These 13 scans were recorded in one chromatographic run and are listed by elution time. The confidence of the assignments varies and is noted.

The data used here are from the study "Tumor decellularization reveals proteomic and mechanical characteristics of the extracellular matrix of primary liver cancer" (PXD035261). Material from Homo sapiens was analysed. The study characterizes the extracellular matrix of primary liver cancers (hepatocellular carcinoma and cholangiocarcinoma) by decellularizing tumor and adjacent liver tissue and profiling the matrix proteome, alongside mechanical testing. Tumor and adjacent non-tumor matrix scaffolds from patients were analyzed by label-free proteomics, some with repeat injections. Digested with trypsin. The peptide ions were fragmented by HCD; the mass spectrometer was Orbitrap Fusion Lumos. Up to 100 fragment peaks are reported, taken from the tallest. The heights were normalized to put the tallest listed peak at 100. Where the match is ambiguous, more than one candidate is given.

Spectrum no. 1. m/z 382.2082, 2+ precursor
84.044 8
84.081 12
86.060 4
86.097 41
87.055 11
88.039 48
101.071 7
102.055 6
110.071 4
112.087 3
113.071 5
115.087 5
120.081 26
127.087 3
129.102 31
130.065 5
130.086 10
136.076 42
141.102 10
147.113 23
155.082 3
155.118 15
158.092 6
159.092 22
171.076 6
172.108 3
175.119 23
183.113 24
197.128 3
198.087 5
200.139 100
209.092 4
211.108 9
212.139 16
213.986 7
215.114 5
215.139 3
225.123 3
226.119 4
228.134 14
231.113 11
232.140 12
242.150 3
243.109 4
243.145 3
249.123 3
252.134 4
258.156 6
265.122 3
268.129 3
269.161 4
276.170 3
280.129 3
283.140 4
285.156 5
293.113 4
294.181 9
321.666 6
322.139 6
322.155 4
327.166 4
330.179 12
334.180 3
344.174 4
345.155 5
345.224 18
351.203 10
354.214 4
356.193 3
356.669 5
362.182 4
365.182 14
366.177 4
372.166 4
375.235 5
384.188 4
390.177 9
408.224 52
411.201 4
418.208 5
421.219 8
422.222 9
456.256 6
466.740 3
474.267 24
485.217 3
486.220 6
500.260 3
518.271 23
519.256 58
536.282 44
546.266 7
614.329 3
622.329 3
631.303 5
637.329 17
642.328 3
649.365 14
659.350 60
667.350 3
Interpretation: NLQGGFK
Estimated confidence: high, 99%
Other contenders: none
Backbone bonds with an ion: 6 of 6
Measured neutral mass: 762.402 Da
Order not fixed by the main ion series: none
Assignments:
m/z 147.113: y1
m/z 294.181: y2
m/z 351.203: y3
m/z 408.224: y4
m/z 536.282: y5
m/z 649.365: y6
m/z 228.134: b2
m/z 356.193: b3
m/z 129.102: y1-H2O
m/z 130.086: y1-NH3
m/z 276.170: y2-H2O
m/z 334.180: y3-NH3
m/z 519.256: y5-NH3
m/z 211.108: b2-NH3
m/z 87.055: a1
m/z 200.139: a2
m/z 243.109: int(QGG)
m/z 390.177: int(QGGF)
m/z 84.044: imm. Q-NH3
m/z 84.081: imm. K-NH3
m/z 86.097: imm. L/I
m/z 101.071: imm. Q
m/z 120.081: imm. F

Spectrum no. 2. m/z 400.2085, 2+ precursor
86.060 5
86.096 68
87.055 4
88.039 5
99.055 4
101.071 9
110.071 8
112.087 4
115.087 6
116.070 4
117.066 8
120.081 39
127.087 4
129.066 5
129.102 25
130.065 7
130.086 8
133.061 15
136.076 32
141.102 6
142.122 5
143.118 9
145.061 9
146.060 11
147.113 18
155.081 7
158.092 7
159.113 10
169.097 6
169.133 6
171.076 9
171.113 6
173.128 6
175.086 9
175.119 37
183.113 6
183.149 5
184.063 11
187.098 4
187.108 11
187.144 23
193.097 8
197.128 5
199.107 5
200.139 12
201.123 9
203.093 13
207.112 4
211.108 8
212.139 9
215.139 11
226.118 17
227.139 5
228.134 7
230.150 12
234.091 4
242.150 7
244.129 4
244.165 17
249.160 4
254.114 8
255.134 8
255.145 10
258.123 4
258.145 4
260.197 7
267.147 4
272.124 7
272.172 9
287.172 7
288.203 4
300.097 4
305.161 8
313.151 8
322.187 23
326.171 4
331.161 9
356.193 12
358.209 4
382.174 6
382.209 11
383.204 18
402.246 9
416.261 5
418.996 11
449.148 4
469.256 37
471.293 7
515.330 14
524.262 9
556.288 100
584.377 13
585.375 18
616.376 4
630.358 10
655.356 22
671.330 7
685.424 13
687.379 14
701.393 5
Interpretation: GSVSFFR
Estimated confidence: fairly high, 95%
Other contenders: none
Backbone bonds with an ion: 5 of 6
Measured neutral mass: 798.402 Da
Order not fixed by the main ion series: G1-S2
Assignments:
m/z 175.119: y1
m/z 322.187: y2
m/z 469.256: y3
m/z 556.288: y4
m/z 655.356: y5
m/z 145.061: b2
m/z 244.129: b3
m/z 331.161: b4
m/z 158.092: y1-NH3
m/z 305.161: y2-NH3
m/z 226.118: b3-H2O
m/z 313.151: b4-H2O
m/z 117.066: a2
m/z 382.174: int(SFF)
m/z 112.087: imm. R-NH3
m/z 120.081: imm. F

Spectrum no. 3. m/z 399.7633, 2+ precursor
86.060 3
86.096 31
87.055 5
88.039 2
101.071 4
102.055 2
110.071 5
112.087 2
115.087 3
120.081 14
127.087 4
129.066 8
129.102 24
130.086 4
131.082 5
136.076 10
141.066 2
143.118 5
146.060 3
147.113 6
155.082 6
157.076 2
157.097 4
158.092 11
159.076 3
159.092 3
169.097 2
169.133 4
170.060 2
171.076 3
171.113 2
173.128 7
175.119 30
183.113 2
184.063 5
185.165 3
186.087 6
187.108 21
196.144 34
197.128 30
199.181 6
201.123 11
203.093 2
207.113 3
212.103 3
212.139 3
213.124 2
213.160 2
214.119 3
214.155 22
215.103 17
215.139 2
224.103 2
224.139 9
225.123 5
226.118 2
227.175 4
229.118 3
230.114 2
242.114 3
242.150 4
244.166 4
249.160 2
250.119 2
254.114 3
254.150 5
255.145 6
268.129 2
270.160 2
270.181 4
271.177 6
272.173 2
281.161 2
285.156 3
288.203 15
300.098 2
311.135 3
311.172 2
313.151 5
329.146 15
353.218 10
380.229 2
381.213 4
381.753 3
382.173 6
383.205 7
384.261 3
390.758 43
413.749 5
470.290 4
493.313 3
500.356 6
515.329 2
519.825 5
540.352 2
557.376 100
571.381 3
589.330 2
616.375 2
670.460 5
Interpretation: QIGVILR
Estimated confidence: high, 99%
Other contenders: none
Backbone bonds with an ion: 5 of 6
Measured neutral mass: 797.512 Da
Order not fixed by the main ion series: V4-I5
Assignments:
m/z 175.119: y1
m/z 288.203: y2
m/z 500.356: y4
m/z 557.376: y5
m/z 670.460: y6
m/z 242.150: b2
m/z 158.092: y1-NH3
m/z 384.261: y3-NH3
m/z 540.352: y5-NH3
m/z 224.139: b2-H2O
m/z 225.123: b2-NH3
m/z 281.161: b3-H2O
m/z 380.229: b4-H2O
m/z 381.213: b4-NH3
m/z 493.313: b5-H2O
m/z 101.071: a1
m/z 214.155: a2
m/z 271.177: a3
m/z 390.758: parent-H2O++
m/z 129.102: int(GV-CO)
m/z 143.118: int(IG-CO)
m/z 157.097: int(GV)
m/z 171.113: int(IG)
m/z 185.165: int(VI-CO)
m/z 199.181: int(IL-CO)
m/z 213.160: int(VI)
m/z 227.175: int(IL)
m/z 270.181: int(IGV)
m/z 86.096: imm. L/I
m/z 112.087: imm. R-NH3

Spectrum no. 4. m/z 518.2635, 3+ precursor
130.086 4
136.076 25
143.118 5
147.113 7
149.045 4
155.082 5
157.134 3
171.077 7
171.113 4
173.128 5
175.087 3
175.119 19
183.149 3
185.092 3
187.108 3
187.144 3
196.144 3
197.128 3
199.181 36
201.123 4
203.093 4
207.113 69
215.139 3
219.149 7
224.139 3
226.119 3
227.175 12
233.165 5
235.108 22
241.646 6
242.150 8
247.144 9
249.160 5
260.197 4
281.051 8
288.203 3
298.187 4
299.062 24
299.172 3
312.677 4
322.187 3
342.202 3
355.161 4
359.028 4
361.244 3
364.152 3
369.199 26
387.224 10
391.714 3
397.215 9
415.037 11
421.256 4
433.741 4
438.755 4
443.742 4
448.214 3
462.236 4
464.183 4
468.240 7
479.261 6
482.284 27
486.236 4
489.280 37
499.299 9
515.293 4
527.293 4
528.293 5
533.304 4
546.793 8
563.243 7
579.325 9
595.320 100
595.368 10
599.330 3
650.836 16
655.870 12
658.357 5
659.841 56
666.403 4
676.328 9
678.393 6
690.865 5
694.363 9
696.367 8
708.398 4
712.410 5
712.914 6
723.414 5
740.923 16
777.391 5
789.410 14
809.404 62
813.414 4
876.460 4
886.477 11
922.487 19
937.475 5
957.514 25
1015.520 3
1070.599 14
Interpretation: SFQ(+0.98)PDTGRIEVFR
Estimated confidence: high, 99%
Other contenders: none
Backbone bonds with an ion: 8 of 12
Measured neutral mass: 1551.769 Da
Order not fixed by the main ion series: S1-F2, G7-E10
Assignments:
m/z 175.119: y1
m/z 322.187: y2
m/z 421.256: y3
m/z 438.755: y7++
m/z 489.280: y8++
m/z 546.793: y9++
m/z 595.320: y10++
m/z 397.215: y10+++
m/z 659.841: y11++
m/z 235.108: b2
m/z 364.152: b3
m/z 650.836: y11-H2O++
m/z 207.113: a2
m/z 342.202: int(IEV)

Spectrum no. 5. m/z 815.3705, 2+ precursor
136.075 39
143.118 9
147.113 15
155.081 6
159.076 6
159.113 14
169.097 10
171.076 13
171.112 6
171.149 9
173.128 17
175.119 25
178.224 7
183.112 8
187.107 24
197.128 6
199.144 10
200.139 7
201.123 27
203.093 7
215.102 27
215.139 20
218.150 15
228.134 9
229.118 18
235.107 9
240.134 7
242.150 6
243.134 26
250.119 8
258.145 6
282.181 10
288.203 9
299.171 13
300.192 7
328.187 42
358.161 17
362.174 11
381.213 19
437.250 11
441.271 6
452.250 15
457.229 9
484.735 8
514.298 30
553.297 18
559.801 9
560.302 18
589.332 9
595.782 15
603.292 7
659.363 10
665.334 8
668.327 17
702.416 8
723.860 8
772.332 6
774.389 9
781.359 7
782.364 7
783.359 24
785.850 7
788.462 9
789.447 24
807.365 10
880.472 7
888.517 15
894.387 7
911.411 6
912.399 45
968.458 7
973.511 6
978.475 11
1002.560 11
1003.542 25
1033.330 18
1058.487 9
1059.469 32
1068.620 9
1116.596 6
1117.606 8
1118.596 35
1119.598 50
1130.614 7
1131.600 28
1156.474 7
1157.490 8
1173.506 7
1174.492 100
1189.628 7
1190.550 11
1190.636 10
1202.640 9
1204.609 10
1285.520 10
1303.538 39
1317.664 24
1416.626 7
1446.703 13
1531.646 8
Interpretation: VDLEDFENN(+0.98)TAYAK
Estimated confidence: fairly high, 95%
Other contenders: none
Backbone bonds with an ion: 12 of 13
Measured neutral mass: 1628.726 Da
Order not fixed by the main ion series: V1-D2
Assignments:
m/z 147.113: y1
m/z 218.150: y2
m/z 381.213: y3
m/z 452.250: y4
m/z 553.297: y5
m/z 668.327: y6
m/z 782.364: y7
m/z 911.411: y8
m/z 1058.487: y9
m/z 1173.506: y10
m/z 215.102: b2
m/z 328.187: b3
m/z 457.229: b4
m/z 200.139: y2-H2O
m/z 201.123: y2-NH3
m/z 894.387: y8-NH3
m/z 1156.474: y10-NH3
m/z 1285.520: y11-NH3
m/z 187.107: a2
m/z 300.192: a3
m/z 358.161: int(DLE)
m/z 136.075: imm. Y

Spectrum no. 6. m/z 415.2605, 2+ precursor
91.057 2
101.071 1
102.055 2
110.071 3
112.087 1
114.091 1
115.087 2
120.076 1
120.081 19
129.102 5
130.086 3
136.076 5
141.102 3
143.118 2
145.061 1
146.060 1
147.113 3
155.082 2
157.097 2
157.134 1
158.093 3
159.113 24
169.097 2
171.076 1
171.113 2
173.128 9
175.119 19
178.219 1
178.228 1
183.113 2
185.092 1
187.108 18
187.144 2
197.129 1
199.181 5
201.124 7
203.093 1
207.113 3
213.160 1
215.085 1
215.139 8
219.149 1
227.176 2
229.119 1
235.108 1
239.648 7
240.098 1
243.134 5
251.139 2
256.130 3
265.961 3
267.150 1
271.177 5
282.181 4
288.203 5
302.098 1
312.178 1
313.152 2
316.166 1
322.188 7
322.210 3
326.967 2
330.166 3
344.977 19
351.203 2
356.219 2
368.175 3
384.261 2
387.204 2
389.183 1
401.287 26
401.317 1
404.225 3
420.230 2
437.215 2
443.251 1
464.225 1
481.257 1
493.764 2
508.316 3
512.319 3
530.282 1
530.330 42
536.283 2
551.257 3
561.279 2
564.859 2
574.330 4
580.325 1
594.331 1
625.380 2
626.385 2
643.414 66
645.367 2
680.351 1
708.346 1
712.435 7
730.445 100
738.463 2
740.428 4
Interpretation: VSLQ(+0.98)LLR
Estimated confidence: high, 99%
Other contenders: none
Backbone bonds with an ion: 6 of 6
Measured neutral mass: 828.506 Da
Order not fixed by the main ion series: none
Assignments:
m/z 175.119: y1
m/z 288.203: y2
m/z 401.287: y3
m/z 530.330: y4
m/z 643.414: y5
m/z 322.210: y5++
m/z 730.445: y6
m/z 187.108: b2
m/z 158.093: y1-NH3
m/z 271.177: y2-NH3
m/z 384.261: y3-NH3
m/z 512.319: y4-H2O
m/z 626.385: y5-NH3
m/z 712.435: y6-H2O
m/z 169.097: b2-H2O
m/z 282.181: b3-H2O
m/z 159.113: a2
m/z 173.128: int(SL-CO)
m/z 183.113: int(SL-H2O)
m/z 199.181: int(LL-CO)
m/z 201.124: int(SL)
m/z 215.139: int(LQ(+0.98)-CO)
m/z 227.176: int(LL)
m/z 243.134: int(LQ(+0.98))
m/z 330.166: int(SLQ(+0.98))
m/z 356.219: int(LQ(+0.98)L)
m/z 443.251: int(SLQ(+0.98)L)
m/z 112.087: imm. R-NH3

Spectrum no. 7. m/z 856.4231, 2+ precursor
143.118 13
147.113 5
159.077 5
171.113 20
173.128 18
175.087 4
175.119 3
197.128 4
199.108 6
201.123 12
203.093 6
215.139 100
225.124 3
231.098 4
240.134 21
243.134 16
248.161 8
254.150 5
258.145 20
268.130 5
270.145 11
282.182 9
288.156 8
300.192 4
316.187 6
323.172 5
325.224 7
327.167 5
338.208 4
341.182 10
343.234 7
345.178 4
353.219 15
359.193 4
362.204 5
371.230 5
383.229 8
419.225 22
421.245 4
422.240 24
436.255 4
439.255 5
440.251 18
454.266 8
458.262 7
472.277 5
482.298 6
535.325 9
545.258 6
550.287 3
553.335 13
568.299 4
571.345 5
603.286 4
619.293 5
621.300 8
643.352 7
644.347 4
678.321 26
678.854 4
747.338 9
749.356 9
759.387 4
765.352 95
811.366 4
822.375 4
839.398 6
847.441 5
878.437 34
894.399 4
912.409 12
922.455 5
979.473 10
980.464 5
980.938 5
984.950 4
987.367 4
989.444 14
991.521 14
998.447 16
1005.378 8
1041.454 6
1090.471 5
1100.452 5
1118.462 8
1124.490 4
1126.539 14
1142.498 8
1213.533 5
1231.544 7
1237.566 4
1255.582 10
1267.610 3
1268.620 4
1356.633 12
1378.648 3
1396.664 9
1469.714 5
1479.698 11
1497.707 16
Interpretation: ELLTEFGYKGEETPV
Estimated confidence: high, 99%
Other contenders: none
Backbone bonds with an ion: 10 of 14
Measured neutral mass: 1710.832 Da
Order not fixed by the main ion series: E1-L2, K9-E11, P14-V15
Assignments:
m/z 215.139: y2
m/z 316.187: y3
m/z 759.387: y7
m/z 922.455: y8
m/z 979.473: y9
m/z 1126.539: y10
m/z 1255.582: y11
m/z 1356.633: y12
m/z 1469.714: y13
m/z 243.134: b2
m/z 1267.610: b11
m/z 1396.664: b12
m/z 1497.707: b13
m/z 749.356: b13++
m/z 197.128: y2-H2O
m/z 1237.566: y11-H2O
m/z 619.293: y11-H2O++
m/z 225.124: b2-H2O
m/z 338.208: b3-H2O
m/z 439.255: b4-H2O
m/z 568.299: b5-H2O
m/z 1378.648: b12-H2O
m/z 1479.698: b13-H2O
m/z 1268.620: b11 isotope

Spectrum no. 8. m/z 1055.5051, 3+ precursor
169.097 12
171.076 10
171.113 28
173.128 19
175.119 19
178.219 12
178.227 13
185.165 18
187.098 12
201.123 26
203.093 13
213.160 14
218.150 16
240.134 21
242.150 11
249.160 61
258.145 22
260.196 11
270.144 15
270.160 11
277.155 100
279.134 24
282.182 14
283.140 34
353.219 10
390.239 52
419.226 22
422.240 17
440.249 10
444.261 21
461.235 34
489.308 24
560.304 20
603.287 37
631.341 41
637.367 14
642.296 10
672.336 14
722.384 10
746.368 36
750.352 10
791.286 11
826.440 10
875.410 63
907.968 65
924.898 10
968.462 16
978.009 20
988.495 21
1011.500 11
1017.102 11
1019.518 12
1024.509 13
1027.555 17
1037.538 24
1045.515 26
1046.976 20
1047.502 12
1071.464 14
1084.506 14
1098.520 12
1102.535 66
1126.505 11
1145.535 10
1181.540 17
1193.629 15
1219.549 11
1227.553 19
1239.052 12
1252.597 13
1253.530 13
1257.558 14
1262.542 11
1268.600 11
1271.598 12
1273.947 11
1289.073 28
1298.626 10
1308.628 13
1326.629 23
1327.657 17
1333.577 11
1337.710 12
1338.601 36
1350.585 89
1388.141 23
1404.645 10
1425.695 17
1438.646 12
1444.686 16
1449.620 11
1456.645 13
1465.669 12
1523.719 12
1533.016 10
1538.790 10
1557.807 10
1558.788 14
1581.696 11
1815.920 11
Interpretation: YLIVVTDGHPLEGYKEPC(+47.98)GGLEDAVNEAK
Estimated confidence: fairly high, 90%
Other contenders: none
Backbone bonds with an ion: 17 of 28
Measured neutral mass: 3163.493 Da
Order not fixed by the main ion series: Y1-L2, T6-E12, G13-Y14, K15-E16, N26-E27, A28-K29
Assignments:
m/z 218.150: y2
m/z 461.235: y4
m/z 560.304: y5
m/z 631.341: y6
m/z 746.368: y7
m/z 875.410: y8
m/z 988.495: y9
m/z 1045.515: y10
m/z 1102.535: y11
m/z 1253.530: y12
m/z 1350.585: y13
m/z 1289.073: y24++
m/z 1338.601: y25++
m/z 1388.141: y26++
m/z 1444.686: y27++
m/z 277.155: b2
m/z 390.239: b3
m/z 489.308: b4
m/z 1337.710: b12
m/z 1557.807: b14
m/z 907.968: b16++
m/z 201.123: y2-NH3
m/z 1465.669: b27-NH3++
m/z 249.160: a2
m/z 171.113: int(GL)
m/z 185.165: int(IV-CO)
m/z 213.160: int(IV)
m/z 240.134: int(KE-H2O)
m/z 258.145: int(KE)

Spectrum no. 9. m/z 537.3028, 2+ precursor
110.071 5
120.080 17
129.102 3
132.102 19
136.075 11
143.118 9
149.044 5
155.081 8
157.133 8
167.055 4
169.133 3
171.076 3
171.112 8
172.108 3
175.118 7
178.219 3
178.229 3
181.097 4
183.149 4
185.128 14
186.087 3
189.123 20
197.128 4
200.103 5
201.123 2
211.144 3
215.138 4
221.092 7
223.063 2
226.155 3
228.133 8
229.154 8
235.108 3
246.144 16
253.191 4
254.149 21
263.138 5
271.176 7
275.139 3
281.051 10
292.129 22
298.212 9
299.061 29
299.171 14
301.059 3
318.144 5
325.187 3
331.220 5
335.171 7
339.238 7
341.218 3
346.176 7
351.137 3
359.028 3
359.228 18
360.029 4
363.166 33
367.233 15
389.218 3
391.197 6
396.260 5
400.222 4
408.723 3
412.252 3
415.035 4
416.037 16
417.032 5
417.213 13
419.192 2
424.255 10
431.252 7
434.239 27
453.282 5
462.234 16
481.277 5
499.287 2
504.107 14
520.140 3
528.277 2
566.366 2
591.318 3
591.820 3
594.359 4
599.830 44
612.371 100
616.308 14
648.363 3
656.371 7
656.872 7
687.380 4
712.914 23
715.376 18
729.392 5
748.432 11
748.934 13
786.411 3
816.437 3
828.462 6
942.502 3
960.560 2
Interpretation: YGAAVPGVLGGL
Estimated confidence: high, 99%
Other contenders: none
Backbone bonds with an ion: 9 of 11
Measured neutral mass: 1072.591 Da
Order not fixed by the main ion series: Y1-G2, P6-G7
Assignments:
m/z 132.102: y1
m/z 189.123: y2
m/z 246.144: y3
m/z 359.228: y4
m/z 612.371: y7
m/z 221.092: b2
m/z 292.129: b3
m/z 363.166: b4
m/z 462.234: b5
m/z 616.308: b7
m/z 715.376: b8
m/z 828.462: b9
m/z 942.502: b11
m/z 171.112: y2-H2O
m/z 228.133: y3-H2O
m/z 341.218: y4-H2O
m/z 335.171: a4
m/z 434.239: a5
m/z 687.380: a8
m/z 200.103: int(GAA)
m/z 254.149: int(VPG)
m/z 299.171: int(GAAV)
m/z 325.187: int(AVPG)
m/z 367.233: int(PGVL)
m/z 424.255: int(PGVLG)
m/z 481.277: int(PGVLGG)
m/z 136.075: imm. Y

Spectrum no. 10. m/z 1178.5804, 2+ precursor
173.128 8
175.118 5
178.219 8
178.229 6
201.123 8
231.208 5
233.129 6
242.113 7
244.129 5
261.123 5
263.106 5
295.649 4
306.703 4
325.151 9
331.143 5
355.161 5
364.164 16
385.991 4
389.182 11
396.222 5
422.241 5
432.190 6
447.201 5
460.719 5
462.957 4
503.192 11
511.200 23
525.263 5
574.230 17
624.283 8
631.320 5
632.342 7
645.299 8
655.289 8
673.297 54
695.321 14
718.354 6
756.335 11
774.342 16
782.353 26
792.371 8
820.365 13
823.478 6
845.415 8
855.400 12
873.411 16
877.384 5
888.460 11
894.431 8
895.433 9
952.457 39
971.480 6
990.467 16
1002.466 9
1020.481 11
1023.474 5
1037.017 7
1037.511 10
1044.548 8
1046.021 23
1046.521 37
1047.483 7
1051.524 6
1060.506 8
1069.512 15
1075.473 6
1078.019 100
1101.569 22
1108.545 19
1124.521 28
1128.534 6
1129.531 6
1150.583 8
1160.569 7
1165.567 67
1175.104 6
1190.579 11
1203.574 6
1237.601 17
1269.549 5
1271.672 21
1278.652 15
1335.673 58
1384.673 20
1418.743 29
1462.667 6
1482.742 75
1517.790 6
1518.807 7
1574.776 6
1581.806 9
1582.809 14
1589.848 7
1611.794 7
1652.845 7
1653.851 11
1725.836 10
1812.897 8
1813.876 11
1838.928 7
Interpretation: VTPGSTC(+57.02)AVFGLGGVGLSAIM(+15.99)GC(+57.02)K selected as M+1
Estimated confidence: high, 99%
Other contenders: none
Backbone bonds with an ion: 17 of 23
Measured neutral mass: 2355.146 Da (M+1 peak)
Order not fixed by the main ion series: P3-C7, G22-K24
Assignments:
m/z 364.164: y3
m/z 511.200: y4
m/z 624.283: y5
m/z 695.321: y6
m/z 782.353: y7
m/z 895.433: y8
m/z 952.457: y9
m/z 1051.524: y10
m/z 1108.545: y11
m/z 1165.567: y12
m/z 1278.652: y13
m/z 1335.673: y14
m/z 1482.742: y15
m/z 1581.806: y16
m/z 1652.845: y17
m/z 1078.019: y22++
m/z 1128.534: y23++
m/z 201.123: b2
m/z 774.342: b8
m/z 873.411: b9
m/z 1020.481: b10
m/z 1190.579: b12
m/z 447.201: y4-CH4SO
m/z 718.354: y7-CH4SO
m/z 888.460: y9-CH4SO
m/z 1044.548: y11-CH4SO
m/z 1101.569: y12-CH4SO
m/z 631.320: y13-NH3++
m/z 1271.672: y14-CH4SO
m/z 1418.743: y15-CH4SO
m/z 1046.021: y22-CH4SO++
m/z 1069.512: y22-NH3++
m/z 525.263: b6-H2O
m/z 756.335: b8-H2O
m/z 855.400: b9-H2O
m/z 1002.466: b10-H2O
m/z 173.128: a2
m/z 845.415: a9
m/z 242.113: int(PGS)
m/z 331.143: int(C(+57.02)AV)
m/z 389.182: int(AIM(+15.99)G)
m/z 432.190: int(TC(+57.02)AV)
m/z 503.192: int(PGSTC(+57.02))
m/z 574.230: int(PGSTC(+57.02)A)
m/z 1046.521: y22-CH4SO++ isotope
m/z 1582.809: y16 isotope
m/z 1653.851: y17 isotope

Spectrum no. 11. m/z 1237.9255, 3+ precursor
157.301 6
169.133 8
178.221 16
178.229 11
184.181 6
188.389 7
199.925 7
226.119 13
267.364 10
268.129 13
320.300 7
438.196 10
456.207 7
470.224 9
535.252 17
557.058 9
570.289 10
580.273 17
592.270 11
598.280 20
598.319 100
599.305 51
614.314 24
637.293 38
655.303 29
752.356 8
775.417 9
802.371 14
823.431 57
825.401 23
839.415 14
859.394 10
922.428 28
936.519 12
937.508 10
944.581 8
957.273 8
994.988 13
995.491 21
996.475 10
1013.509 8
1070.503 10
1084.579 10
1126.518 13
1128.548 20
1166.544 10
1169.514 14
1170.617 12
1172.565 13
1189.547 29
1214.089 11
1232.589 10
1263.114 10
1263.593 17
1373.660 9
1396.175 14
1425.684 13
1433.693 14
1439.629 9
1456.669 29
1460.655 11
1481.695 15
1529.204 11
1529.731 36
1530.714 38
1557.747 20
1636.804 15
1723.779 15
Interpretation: TGDAGPVGPP(+15.99)GPP(+15.99)GP(+15.99)PGP(+15.99)PGPPSAGFDFSFLPQPPQEK
Estimated confidence: very low, 10%
Other contenders: TGDAGPVGPP(+15.99)GP(+15.99)PGPP(+15.99)GP(+15.99)PGPPSAGFDFSFLPQPPQEK [very low, 10%]; TGDAGPVGPP(+15.99)GP(+15.99)PGP(+15.99)PGPP(+15.99)GPPSAGFDFSFLPQPPQEK [very low, 10%]; something unlisted [medium, 70%]
The fragments leave the site open.
Measured neutral mass: 3710.755 Da
Assignments for the leading candidate:
m/z 598.319: y5
m/z 823.431: y7
m/z 936.519: y8
m/z 1170.617: y10
m/z 1636.804: y14
m/z 994.988: y18++
m/z 1128.548: y21++
m/z 1557.747: y31++
m/z 598.280: b7
m/z 655.303: b8
m/z 752.356: b9
m/z 922.428: b11
m/z 1189.547: b14
m/z 1456.669: b17
m/z 1723.779: b20
m/z 580.273: b7-H2O
m/z 637.293: b8-H2O
m/z 570.289: a7
m/z 226.119: int(PQ)
m/z 268.129: int(GPP(+15.99))
m/z 438.196: int(P(+15.99)GPP(+15.99)G)
m/z 535.252: int(PP(+15.99)GPP(+15.99)G)
m/z 995.491: y18++ isotope

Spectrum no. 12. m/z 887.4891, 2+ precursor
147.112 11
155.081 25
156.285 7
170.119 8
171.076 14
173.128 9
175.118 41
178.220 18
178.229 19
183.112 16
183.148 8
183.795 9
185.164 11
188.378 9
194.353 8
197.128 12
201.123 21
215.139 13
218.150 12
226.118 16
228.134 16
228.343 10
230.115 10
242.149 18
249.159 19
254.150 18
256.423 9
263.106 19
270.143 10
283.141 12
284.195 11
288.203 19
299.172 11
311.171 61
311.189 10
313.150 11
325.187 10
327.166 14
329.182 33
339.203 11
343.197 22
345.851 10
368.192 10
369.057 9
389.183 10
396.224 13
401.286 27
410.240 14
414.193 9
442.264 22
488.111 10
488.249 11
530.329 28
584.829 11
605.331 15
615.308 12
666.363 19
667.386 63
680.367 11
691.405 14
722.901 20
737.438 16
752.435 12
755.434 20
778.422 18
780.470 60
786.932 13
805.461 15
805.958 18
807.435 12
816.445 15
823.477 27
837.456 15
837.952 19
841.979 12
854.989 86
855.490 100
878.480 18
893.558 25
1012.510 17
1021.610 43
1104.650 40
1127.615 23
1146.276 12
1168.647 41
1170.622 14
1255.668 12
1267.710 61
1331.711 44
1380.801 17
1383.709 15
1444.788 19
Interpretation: VTQLYM(+15.99)QLLHEIIR selected as M+1
Estimated confidence: high, 99%
Other contenders: none
Backbone bonds with an ion: 13 of 13
Measured neutral mass: 1772.964 Da (M+1 peak)
Order not fixed by the main ion series: none
Assignments:
m/z 175.118: y1
m/z 288.203: y2
m/z 401.286: y3
m/z 530.329: y4
m/z 667.386: y5
m/z 780.470: y6
m/z 893.558: y7
m/z 1021.610: y8
m/z 1168.647: y9
m/z 584.829: y9++
m/z 1331.711: y10
m/z 666.363: y10++
m/z 1444.788: y11
m/z 722.901: y11++
m/z 786.932: y12++
m/z 837.456: y13++
m/z 201.123: b2
m/z 329.182: b3
m/z 442.264: b4
m/z 605.331: b5
m/z 1104.650: y9-CH4SO
m/z 1267.710: y10-CH4SO
m/z 1380.801: y11-CH4SO
m/z 778.422: y12-NH3++
m/z 183.112: b2-H2O
m/z 311.171: b3-H2O
m/z 173.128: a2
m/z 854.989: parent-CH4SO++
m/z 878.480: parent-NH3++
m/z 325.187: int(TQL-H2O)
m/z 343.197: int(TQL)
m/z 389.183: int(M(+15.99)QL)
m/z 837.952: y13++ isotope
m/z 855.490: parent-CH4SO++ isotope

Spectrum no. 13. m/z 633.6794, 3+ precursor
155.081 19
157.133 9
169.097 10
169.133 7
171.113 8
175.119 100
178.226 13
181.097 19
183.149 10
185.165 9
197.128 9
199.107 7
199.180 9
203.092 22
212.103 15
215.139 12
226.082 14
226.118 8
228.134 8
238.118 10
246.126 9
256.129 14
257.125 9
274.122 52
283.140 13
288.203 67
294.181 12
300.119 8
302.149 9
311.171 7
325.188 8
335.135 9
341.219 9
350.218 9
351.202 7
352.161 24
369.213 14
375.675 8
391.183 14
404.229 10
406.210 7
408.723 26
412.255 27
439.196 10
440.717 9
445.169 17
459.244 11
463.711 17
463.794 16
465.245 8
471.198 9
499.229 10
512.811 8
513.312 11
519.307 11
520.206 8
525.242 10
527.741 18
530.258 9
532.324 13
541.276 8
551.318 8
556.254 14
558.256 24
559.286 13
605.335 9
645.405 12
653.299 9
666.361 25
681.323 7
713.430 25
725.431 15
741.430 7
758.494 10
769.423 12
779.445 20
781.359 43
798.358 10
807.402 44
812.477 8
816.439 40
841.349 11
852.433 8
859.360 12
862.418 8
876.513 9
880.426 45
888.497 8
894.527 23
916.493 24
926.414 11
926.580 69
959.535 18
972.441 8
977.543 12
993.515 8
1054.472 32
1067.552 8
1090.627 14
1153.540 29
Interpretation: QEPSLGC(+57.02)SIPAILFLPR selected as M+1
Estimated confidence: medium, 75%
Other contenders: something unlisted [very low, 25%]
Measured neutral mass: 1898.016 Da (M+1 peak)
Assignments:
m/z 175.119: y1
m/z 532.324: y4
m/z 645.405: y5
m/z 758.494: y6
m/z 926.580: y8
m/z 463.794: y8++
m/z 859.360: b8
m/z 972.441: b9
m/z 841.349: b8-H2O